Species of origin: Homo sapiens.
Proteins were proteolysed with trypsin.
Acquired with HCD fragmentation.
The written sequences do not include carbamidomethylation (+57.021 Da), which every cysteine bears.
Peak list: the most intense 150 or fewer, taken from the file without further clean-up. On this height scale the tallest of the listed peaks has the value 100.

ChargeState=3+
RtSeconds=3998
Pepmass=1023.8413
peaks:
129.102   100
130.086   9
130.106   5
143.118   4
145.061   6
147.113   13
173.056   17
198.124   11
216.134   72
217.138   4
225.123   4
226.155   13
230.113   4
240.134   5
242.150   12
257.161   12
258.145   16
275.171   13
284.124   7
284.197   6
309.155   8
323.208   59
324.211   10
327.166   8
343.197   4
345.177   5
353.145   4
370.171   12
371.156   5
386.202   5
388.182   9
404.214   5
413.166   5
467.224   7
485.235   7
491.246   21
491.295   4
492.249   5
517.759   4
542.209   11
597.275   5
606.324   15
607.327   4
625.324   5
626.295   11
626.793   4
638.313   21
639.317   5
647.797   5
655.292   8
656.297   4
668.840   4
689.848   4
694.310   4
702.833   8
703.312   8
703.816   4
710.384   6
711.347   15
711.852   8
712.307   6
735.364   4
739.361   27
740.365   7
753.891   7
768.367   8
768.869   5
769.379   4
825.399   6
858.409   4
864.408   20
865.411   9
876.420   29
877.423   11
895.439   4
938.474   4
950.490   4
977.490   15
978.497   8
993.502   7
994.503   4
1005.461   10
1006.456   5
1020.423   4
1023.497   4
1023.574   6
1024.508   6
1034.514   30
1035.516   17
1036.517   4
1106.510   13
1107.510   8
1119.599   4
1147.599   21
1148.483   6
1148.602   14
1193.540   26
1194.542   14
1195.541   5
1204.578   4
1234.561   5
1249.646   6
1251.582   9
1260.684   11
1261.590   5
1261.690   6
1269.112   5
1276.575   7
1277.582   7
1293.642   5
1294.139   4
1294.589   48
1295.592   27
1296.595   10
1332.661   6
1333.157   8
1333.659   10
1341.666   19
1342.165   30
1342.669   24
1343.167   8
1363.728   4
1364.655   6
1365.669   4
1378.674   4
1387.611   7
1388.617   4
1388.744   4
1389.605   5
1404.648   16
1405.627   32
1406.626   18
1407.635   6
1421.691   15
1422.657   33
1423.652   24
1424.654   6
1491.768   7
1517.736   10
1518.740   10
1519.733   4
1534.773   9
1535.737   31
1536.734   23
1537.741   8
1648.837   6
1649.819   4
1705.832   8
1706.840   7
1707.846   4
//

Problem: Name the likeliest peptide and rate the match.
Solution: (+43.01)-ESKPPKPADEEIGIIQTSTEHTFSEQK (prob. 0.99)

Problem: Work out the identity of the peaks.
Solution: 147.113 y(1); 275.171 y(2); 404.214 y(3); 491.246 y(4); 638.313 y(5); 739.361 y(6); 876.420 y(7); 1005.461 y(8); 1106.510 y(9); 1193.540 y(10); 597.275 y(10)^2+; 1294.589 y(11); 647.797 y(11)^2+; 1422.657 y(12); 1535.737 y(13); 768.367 y(13)^2+; 1705.832 y(15); 1341.666 y(24)^2+; 173.056 b(1); 388.182 b(3); 485.235 b(4); 710.384 b(6); 993.502 b(9); 1251.582 b(11); 626.295 b(11)^2+; 1364.655 b(12); 1421.691 b(13); 711.347 b(13)^2+; 1534.773 b(14); 129.102 y(1)-H2O; 130.086 y(1)-NH3; 257.161 y(2)-H2O; 258.145 y(2)-NH3; 386.202 y(3)-H2O; 858.409 y(7)-H2O; 1276.575 y(11)-H2O; 1405.627 y(12)-NH3; 703.312 y(12)-NH3^2+; 1332.661 y(24)-H2O^2+; 370.171 b(3)-H2O; 371.156 b(3)-NH3; 467.224 b(4)-H2O; 1234.561 b(11)-NH3; 702.833 b(13)-NH3^2+; 1517.736 b(14)-NH3; 145.061 a(1); 198.124 int SK-H2O; 216.134 int SK; 226.155 int KP; 230.113 int QT; 242.150 int IQ; 284.124 int PAD; 284.197 int IGI; 323.208 int KPP; 343.197 int IQT; 413.166 int PADE; 491.295 int PPKPA; 542.209 int PADEE; 606.324 int PPKPAD; 655.292 int PADEEI; 130.106 y(1)-H2O isotope; 217.138 int SK isotope; 324.211 int KPP isotope; 492.249 y(4) isotope; 607.327 int PPKPAD isotope; 626.793 b(11)^2+ isotope; 639.317 y(5) isotope; 656.297 int PADEEI isotope; 703.816 y(12)-NH3^2+ isotope; 711.852 b(13)^2+ isotope; 740.365 y(6) isotope; 768.869 y(13)^2+ isotope; 877.423 y(7) isotope; 994.503 b(9) isotope; 1006.456 y(8) isotope; 1107.510 y(9) isotope; 1194.542 y(10) isotope; 1195.541 y(10) 2nd isotope; 1277.582 y(11)-H2O isotope; 1295.592 y(11) isotope; 1296.595 y(11) 2nd isotope; 1333.157 y(24)-H2O^2+ isotope; 1333.659 y(24)-H2O^2+ 2nd isotope; 1342.165 y(24)^2+ isotope; 1342.669 y(24)^2+ 2nd isotope; 1343.167 y(24)^2+ 3rd isotope; 1365.669 b(12) isotope; 1406.626 y(12)-NH3 isotope; 1407.635 y(12)-NH3 2nd isotope; 1423.652 y(12) isotope; 1424.654 y(12) 2nd isotope; 1518.740 b(14)-NH3 isotope; 1519.733 b(14)-NH3 2nd isotope; 1536.734 y(13) isotope; 1537.741 y(13) 2nd isotope; 1706.840 y(15) isotope; 1707.846 y(15) 2nd isotope

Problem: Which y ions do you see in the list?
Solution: y1, y2, y3, y4, y5, y6, y7, y8, y9, y10, y11, y12, y13, y15 and y24.